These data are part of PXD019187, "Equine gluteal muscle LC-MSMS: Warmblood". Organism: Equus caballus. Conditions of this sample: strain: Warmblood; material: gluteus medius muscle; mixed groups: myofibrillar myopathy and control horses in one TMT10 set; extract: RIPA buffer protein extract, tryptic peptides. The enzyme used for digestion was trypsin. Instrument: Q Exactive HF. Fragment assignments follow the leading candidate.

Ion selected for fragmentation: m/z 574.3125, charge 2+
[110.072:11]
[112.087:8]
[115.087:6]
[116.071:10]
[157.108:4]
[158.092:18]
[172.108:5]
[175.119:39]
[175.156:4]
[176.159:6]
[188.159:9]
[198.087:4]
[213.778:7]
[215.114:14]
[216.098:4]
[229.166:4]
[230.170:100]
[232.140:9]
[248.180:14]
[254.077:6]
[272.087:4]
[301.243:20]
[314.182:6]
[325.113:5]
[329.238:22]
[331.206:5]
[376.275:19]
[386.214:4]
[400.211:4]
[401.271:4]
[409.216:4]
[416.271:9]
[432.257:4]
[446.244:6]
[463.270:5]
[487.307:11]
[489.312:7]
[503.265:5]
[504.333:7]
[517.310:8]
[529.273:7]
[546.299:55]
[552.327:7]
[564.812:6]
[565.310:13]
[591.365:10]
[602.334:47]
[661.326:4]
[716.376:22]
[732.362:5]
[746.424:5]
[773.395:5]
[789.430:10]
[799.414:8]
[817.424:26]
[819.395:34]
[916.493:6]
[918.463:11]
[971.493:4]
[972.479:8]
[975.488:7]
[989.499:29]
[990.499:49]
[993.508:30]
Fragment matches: imm(R-NH3) at 112.087; y(1)-H2O at 157.108; y(1)-NH3 at 158.092; y(1) at 175.119; NT-H2O internal at 198.087; y(2)-NH3 at 215.114; NT internal at 216.098; whole tag at 230.170; y(2) at 232.140; a(1) at 301.243; y(3)-NH3 at 314.182; b(1) at 329.238; y(3) at 331.206; b(2) at 416.271; y(4) at 432.257; b(3) at 487.307; y(5)-NH3 at 529.273; y(5) at 546.299; precursor-H2O++ at 565.310; b(4) at 602.334; y(6) at 661.326; b(5) at 716.376; y(7) at 732.362; a(6) at 789.430; b(6)-H2O at 799.414; b(6) at 817.424; y(8) at 819.395; b(7) at 916.493
Possible identities: {"[TMT6plex]-VSADNTVGR": "99%"}
Calculated mass: 1146.6196 Da
Matched intensity: 61%
Cleavages seen: 8 of 8
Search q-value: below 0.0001
Protein match: Eukaryotic translation initiation factor 3 subunit F (EIF3F, A0A3Q2HYU2)
Neutral mass: 1146.610 Da